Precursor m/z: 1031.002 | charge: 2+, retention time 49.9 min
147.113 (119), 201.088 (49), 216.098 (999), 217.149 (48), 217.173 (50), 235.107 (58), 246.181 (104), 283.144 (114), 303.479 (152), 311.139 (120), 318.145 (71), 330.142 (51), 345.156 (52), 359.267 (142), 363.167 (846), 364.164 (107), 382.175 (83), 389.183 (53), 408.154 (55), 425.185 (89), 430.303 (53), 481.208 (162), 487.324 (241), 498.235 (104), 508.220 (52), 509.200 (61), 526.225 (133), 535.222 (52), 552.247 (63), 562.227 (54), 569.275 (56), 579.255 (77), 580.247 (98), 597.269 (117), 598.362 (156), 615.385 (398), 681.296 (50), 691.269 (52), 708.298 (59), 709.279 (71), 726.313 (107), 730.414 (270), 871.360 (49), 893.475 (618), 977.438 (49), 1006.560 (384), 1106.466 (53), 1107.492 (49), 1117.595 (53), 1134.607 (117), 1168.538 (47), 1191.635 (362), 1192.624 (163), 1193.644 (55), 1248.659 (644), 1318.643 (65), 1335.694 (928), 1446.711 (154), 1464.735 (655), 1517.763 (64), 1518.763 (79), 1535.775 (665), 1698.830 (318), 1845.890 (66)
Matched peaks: 147.113 y1 | 246.181 y2 | 359.267 y3 | 430.303 y4 | 487.324 y5 | 615.385 y6 | 730.414 y7 | 893.475 y8 | 1006.560 y9 | 1134.607 y10 | 1191.635 y11 | 1248.659 y12 | 1335.694 y13 | 1464.735 y14 | 1535.775 y15 | 1698.830 y16 | 1845.890 y17 | 216.098 b2 | 363.167 b3 | 526.225 b4 | 597.269 b5 | 726.313 b6 | 1168.538 b11 | 598.362 y6-NH3 | 1117.595 y10-NH3 | 1446.711 y14-H2O | 1517.763 y15-H2O | 345.156 b3-H2O | 508.220 b4-H2O | 509.200 b4-NH3 | 579.255 b5-H2O | 580.247 b5-NH3 | 708.298 b6-H2O | 709.279 b6-NH3 | 498.235 a4 | 569.275 a5 | 201.088 int(AE) | 235.107 int(YA) | 283.144 int(FY-CO) | 311.139 int(FY) | 330.142 int(SGGQ) | 382.175 int(FYA) | 425.185 int(NFY) | 1518.763 y15-H2O isotope
Best hit: TNFYAESGGQIYDQGALVK
Estimated confidence: confident
Mods: none | Chemical formula: C92H137N23O31 | Share of listed intensity explained: 87% | Residues the ladder does not order: T1-N2

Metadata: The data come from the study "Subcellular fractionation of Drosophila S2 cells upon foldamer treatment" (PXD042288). The analysed material came from Drosophila melanogaster. Conditions of this sample: material: cultured cells; medium: Schneider's Drosophila medium; time: 48 h. The protein sample was treated with trypsin for digestion. Spectra were acquired by HCD fragmentation; the instrument was Q Exactive HF.